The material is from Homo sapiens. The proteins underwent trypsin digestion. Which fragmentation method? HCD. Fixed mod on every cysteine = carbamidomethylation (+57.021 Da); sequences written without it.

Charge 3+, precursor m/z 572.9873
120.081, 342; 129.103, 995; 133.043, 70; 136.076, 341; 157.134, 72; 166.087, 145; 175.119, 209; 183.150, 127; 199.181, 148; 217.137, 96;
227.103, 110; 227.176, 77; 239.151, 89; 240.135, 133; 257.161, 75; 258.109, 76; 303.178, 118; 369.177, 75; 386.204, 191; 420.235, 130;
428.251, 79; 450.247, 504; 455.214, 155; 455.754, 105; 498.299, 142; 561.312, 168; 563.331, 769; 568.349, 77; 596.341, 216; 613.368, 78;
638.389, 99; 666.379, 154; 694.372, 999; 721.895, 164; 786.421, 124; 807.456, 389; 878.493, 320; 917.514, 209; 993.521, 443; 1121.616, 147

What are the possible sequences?
KQEPIKDALMLFQR - 0.99

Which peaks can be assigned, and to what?
ion	m/z
imm. F	120.081
y1	175.119
int(EP)	227.103
b2-H2O	239.151
b2-NH3	240.135
b2	257.161
int(QE)	258.109
y2	303.178
b3-NH3	369.177
b3	386.204
b7^2+	420.235
int(IKDA)	428.251
y3	450.247
b8^2+	455.754
y9^2+	561.312
y4	563.331
a5	568.349
b5	596.341
int(PIKDAL)	638.389
y11^2+	666.379
y5	694.372
y12-H2O^2+	721.895
y13-NH3^2+	786.421
y6	807.456
y7	878.493
y8	993.521
y9	1121.616